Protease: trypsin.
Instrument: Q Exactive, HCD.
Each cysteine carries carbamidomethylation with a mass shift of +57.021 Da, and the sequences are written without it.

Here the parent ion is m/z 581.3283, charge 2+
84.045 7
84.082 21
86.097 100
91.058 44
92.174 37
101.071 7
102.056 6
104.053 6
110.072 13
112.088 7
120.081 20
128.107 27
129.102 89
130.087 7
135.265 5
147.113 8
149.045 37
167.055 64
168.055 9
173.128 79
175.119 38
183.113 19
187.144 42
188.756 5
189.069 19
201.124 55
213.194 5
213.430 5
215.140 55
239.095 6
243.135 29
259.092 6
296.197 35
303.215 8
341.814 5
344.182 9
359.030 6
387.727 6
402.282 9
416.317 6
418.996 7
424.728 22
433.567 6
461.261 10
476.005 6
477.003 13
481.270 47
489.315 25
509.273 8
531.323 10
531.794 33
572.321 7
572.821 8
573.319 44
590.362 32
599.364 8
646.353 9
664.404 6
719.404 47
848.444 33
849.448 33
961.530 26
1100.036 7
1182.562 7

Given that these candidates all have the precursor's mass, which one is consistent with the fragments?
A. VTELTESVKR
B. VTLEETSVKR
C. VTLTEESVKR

Option B: VTLEETSVKR.

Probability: 99%
Assigned peaks:
84.05,immonium E-H2O
84.08,immonium K-NH3
86.10,immonium L/I
102.06,immonium E
112.09,immonium R-NH3
173.13,a2
175.12,y1
183.11,b2-H2O
187.14,int. TL-CO
201.12,b2
215.14,int. TL
243.14,int. LE
259.09,int. EE
296.20,b3-H2O
303.22,y2
344.18,int. TLE
402.28,y3
424.73,y7++
481.27,y8++
489.32,y4
531.79,y9++
572.32,precursor-H2O++
572.82,precursor-H2O++ M+1
590.36,y5
719.40,y6
848.44,y7
849.45,y7 M+1
961.53,y8